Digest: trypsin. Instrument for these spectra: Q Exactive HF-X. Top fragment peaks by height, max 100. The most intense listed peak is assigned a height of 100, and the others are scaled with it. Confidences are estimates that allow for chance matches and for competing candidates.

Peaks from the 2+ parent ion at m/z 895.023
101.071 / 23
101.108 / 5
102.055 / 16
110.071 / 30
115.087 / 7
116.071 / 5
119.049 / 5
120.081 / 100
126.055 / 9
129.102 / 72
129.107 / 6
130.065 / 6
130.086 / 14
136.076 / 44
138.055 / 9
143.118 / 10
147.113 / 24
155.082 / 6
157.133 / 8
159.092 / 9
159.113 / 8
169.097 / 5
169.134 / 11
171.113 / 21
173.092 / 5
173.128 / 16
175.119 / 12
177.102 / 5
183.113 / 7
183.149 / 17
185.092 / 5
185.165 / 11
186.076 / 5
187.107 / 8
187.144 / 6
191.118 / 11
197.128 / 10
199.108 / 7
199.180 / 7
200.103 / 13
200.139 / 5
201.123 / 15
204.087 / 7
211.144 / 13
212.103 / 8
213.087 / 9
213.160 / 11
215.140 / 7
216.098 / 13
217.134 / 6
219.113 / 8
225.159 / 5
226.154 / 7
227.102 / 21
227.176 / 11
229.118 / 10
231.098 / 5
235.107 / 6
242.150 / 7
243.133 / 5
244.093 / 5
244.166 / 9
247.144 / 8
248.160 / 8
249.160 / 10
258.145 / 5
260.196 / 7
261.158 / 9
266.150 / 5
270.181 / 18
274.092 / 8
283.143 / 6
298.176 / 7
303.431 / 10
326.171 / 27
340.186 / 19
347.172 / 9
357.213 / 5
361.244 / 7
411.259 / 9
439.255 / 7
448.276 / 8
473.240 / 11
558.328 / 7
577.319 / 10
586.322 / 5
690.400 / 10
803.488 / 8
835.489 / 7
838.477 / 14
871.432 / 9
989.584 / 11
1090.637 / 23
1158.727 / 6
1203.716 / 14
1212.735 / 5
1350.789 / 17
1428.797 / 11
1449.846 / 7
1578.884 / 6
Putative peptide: IPEVFLTK(cm)ILESTLK
Estimated confidence: 75%
Neutral mass: 1788.031 Da
Explained peaks: 120.081 = F immonium, 129.102 = y1-18, 326.171 = internal PEV, 147.113 = y1, 1090.637 = y9, 340.186 = b3, 183.149 = a2, 1350.789 = y11, 102.055 = E immonium, 1203.716 = y10, 130.086 = y1-17, 838.477 = y14^2, 211.144 = b2, 989.584 = y8, 1428.797 = b12, 473.240 = internal PEVF, 690.400 = y6, 577.319 = y5, 411.259 = a4, 448.276 = y4, 803.488 = y7, 260.196 = y2, 558.328 = a5, 1449.846 = y12, 361.244 = y3, 439.255 = b4, 1578.884 = y13, 1212.735 = b10, 101.108 = K immonium, 586.322 = b5